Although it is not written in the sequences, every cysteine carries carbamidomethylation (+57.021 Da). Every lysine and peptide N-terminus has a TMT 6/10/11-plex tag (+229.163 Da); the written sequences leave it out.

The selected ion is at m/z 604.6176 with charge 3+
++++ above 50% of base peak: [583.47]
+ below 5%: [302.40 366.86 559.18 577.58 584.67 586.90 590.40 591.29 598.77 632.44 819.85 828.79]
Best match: no peptide assigned
Precursor neutral mass: 1810.831 Da

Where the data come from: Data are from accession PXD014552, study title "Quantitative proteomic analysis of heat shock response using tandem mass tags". The sample comes from Saccharomyces cerevisiae. Recorded for this sample: run type: fraction series; method: TMT 2-plex, multinotch SPS-MS3, Orbitrap Fusion; fraction: fraction 3. Fragment m/z values are accurate only to about 0.5.